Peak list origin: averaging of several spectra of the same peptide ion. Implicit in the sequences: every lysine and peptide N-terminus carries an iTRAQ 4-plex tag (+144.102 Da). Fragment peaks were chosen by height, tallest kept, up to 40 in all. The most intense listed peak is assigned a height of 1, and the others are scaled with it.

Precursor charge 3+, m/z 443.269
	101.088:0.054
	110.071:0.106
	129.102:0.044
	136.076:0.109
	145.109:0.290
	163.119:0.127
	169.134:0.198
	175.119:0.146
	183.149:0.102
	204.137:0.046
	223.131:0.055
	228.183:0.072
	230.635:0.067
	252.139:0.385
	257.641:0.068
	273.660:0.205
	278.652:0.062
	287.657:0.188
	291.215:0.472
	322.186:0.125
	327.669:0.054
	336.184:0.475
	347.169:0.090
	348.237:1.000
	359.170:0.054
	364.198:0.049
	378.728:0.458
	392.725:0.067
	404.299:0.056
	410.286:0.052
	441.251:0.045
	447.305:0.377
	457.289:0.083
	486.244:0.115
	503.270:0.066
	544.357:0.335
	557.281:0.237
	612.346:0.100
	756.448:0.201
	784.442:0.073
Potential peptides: {"SDRAPIPVGK": 0.99}
Formula: C53[13C]6H102N16[15N]2O16 | Calculated mass: 1326.7863 Da | Cleavages seen: 8 of 9 | Protein: Ferredoxin-dependent glutamate synthase 1, chloroplastic/mitochondrial (GLU1, Q9ZNZ7) | Protein positions: 951-960 | Protein's organism: Arabidopsis thaliana
Fragment matches:
	101.088:0.054 [n/a]
	110.071:0.106 [n/a]
	129.102:0.044 [n/a]
	136.076:0.109 [n/a]
	145.109:0.290 [cleaved tag]
	163.119:0.127 [n/a]
	169.134:0.198 [n/a]
	175.119:0.146 [n/a]
	183.149:0.102 [n/a]
	204.137:0.046 [n/a]
	223.131:0.055 [n/a]
	228.183:0.072 [n/a]
	230.635:0.067 [n/a]
	252.139:0.385 [b3^2]
	257.641:0.068 [n/a]
	273.660:0.205 [n/a]
	278.652:0.062 [b4-18^2]
	287.657:0.188 [b4^2]
	291.215:0.472 [y1]
	322.186:0.125 [n/a]
	327.669:0.054 [b5-17^2]
	336.184:0.475 [b5^2]
	347.169:0.090 [b2]
	348.237:1.000 [y2]
	359.170:0.054 [n/a]
	364.198:0.049 [n/a]
	378.728:0.458 [n/a]
	392.725:0.067 [b6^2]
	404.299:0.056 [n/a]
	410.286:0.052 [n/a]
	441.251:0.045 [b7^2]
	447.305:0.377 [y3]
	457.289:0.083 [n/a]
	486.244:0.115 [b3-17]
	503.270:0.066 [b3]
	544.357:0.335 [y4]
	557.281:0.237 [b4-17]
	612.346:0.100 [n/a]
	756.448:0.201 [a6]
	784.442:0.073 [b6]

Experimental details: This one is from Arabidopsis thaliana. Fragmentation method: HCD.